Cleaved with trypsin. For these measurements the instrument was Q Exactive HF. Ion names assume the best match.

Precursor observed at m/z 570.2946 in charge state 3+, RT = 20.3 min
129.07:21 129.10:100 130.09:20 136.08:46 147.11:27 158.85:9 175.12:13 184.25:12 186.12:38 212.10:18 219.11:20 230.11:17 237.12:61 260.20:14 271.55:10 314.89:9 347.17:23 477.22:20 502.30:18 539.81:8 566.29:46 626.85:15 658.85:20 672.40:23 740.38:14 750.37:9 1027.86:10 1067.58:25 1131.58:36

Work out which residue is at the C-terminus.
Lysine (K)

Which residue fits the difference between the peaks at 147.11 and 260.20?
The difference is 113.09, which corresponds to leucine or isoleucine (L/I), residue mass 113.08.

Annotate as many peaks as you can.
147.11 = y1 | 260.20 = y2 | 502.30 = y4 | 672.40 = y6 | 1131.58 = y10 | 566.29 = y10^2+ | 658.85 = y12^2+ | 740.38 = y13^2+ | 129.07 = b2 | 230.11 = b3 | 129.10 = y1-H2O | 130.09 = y1-NH3 | 1067.58 = y10-CH4SO | 626.85 = y12-CH4SO^2+ | 212.10 = b3-H2O | 186.12 = int GK | 136.08 = immonium Y

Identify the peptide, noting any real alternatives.
GATYGKPTNM[Oxidation]GINQLK (secure, 99%)

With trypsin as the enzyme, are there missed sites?
No, none.

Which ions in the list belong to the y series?
y1, y2, y4, y6, y10, y12 and y13.

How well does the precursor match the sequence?
The m/z should be 570.2944 in theory, so the error is +0.3 ppm.